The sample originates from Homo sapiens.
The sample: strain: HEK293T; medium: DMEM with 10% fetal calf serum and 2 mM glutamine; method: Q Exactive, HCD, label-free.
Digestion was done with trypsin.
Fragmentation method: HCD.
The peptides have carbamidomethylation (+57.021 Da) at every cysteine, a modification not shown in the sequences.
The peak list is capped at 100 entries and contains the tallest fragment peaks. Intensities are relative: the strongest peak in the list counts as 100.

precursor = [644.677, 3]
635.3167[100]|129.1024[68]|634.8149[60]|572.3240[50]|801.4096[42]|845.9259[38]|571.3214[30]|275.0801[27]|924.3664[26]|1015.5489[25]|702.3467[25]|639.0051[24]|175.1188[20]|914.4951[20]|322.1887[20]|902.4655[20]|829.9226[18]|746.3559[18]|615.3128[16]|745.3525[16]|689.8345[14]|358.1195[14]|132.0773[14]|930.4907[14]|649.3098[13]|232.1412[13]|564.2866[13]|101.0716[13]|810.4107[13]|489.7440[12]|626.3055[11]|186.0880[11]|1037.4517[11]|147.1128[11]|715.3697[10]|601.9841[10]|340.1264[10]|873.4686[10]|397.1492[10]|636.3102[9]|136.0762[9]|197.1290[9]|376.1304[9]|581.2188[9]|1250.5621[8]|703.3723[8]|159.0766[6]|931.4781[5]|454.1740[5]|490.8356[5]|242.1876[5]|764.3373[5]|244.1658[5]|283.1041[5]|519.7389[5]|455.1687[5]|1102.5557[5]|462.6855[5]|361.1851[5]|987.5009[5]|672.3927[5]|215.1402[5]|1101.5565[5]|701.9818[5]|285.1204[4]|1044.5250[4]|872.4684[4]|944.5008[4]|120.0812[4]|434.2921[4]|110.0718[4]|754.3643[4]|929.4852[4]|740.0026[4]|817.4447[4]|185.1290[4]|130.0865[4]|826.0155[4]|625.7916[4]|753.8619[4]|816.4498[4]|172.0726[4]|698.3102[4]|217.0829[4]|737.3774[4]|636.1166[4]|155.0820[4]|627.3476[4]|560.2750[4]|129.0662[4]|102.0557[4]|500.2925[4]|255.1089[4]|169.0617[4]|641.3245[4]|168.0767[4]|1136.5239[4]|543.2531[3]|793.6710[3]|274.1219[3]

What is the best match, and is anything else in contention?
KLALQKNVICDKCEGR
Confidence: 99%

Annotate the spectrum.
y1 (175.1188) | y2 (232.1412) | y3 (361.1851) | y5 (649.3098) | y6 (764.3373) | y7 (924.3664) | y7^2 (462.6855) | y8 (1037.4517) | y9 (1136.5239) | y10 (1250.5621) | y10^2 (625.7916) | y11^2 (689.8345) | y12^2 (753.8619) | y13^2 (810.4107) | y14^2 (845.9259) | y14^3 (564.2866) | y15^2 (902.4655) | y15^3 (601.9841) | b2 (242.1876) | y7-NH3^2 (454.1740) | y12-NH3^2 (745.3525) | y13-H2O^2 (801.4096) | p-NH3^3 (639.0051) | immonium Q (101.0716) | immonium E (102.0557) | y12^2 M+1 (754.3643)